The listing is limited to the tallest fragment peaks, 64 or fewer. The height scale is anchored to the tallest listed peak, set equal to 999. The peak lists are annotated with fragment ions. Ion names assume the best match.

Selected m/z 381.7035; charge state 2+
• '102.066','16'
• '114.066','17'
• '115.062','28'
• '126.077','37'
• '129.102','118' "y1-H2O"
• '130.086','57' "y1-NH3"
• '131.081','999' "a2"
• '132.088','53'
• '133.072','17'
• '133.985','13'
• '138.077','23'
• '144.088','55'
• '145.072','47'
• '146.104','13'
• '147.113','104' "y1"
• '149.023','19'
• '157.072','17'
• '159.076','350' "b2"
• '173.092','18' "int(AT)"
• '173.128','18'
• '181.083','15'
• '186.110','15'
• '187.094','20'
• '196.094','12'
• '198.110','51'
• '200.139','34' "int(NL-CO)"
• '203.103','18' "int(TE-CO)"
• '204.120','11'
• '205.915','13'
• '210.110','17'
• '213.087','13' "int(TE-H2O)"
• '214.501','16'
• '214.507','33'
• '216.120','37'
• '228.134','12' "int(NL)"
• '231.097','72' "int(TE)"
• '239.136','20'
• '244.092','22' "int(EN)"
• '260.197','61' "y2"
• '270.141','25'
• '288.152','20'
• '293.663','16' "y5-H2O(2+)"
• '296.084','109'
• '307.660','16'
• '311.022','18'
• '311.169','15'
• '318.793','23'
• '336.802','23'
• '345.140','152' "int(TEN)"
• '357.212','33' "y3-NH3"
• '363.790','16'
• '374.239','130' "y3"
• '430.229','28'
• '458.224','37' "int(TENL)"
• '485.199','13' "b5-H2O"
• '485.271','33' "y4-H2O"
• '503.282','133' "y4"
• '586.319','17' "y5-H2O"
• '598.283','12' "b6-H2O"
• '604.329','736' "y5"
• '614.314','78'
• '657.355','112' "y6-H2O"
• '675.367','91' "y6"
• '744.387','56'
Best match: SATENLK (firm, 99%)
Mods: none
Monoisotopic mass: 761.3919 Da
Intensity explained: 76%
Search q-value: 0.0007
Protein match: D-fructose 1,6-bisphosphatase class 2/sedoheptulose 1,7-bisphosphatase (slr2094, P73922)
Position in protein: 150-156
Protein's organism: Synechocystis sp.

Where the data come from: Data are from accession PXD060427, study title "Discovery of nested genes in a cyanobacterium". Sampled organism(s): Synechocystis sp. PCC 6803. Sample conditions: strain: PCC 6803 wild type; material: cells; genotype: wild type carrying rhamnose-inducible FLAG-tagged protein plasmid; medium: CD medium, high-density cultivation; time: 24 h after rhamnose induction; extract: anti-FLAG co-immunoprecipitation eluate. The peptides result from digestion with trypsin. Data acquired on Q Exactive HF. Where isotope peaks gave a fragment's charge, it was converted to its singly charged m/z.